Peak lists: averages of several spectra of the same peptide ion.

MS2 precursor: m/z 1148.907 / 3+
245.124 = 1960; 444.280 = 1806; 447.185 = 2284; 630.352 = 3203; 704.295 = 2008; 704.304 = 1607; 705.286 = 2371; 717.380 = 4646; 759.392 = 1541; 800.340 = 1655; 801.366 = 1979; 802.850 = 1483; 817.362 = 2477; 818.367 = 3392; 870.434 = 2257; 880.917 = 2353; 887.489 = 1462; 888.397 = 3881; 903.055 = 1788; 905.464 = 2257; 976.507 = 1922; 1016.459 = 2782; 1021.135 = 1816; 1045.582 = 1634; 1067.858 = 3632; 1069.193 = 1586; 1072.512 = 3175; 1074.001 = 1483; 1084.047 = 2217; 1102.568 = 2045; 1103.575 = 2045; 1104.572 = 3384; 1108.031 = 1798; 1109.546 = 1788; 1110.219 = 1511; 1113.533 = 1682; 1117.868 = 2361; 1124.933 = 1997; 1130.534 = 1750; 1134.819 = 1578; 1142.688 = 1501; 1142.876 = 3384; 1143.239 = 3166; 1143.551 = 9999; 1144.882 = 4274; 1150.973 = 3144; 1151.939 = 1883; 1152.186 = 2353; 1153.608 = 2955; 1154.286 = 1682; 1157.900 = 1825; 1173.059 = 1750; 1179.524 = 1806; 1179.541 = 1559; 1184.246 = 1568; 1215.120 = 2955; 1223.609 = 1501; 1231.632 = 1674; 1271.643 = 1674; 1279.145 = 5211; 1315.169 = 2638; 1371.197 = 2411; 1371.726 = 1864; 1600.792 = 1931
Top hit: MLSDQELAQYVESLVQHTAAQGGTGISADAVVR
Reliability: very strong
Could also be: none in contention
Monoisotopic mass: 3443.6991 Da | Matched intensity: 40% | Backbone bonds with an ion: 16 of 32
Peaks accounted for: y_4 at 444.280, y_6 at 630.352, y_7 at 717.380, y_9 at 887.489, y_11 at 1045.582, y_12 at 1102.568, y_22^2 at 1084.047, y_24^2 at 1215.120, y_25^2 at 1279.145, y_27^2 at 1371.197, y_31^2 at 1600.792, b_2 at 245.124, b_4 at 447.185, b_6 at 704.295, b_7 at 817.362, b_8 at 888.397, b_9 at 1016.459, b_10 at 1179.541, b_19^2 at 1072.512, b_20^2 at 1108.031, b_7-NH3 at 800.340, p-H2O^3 at 1142.876, p-NH3^3 at 1143.239, y_12+i at 1103.575

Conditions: The sample was taken from Zea mays. Peptide fragmentation: CID.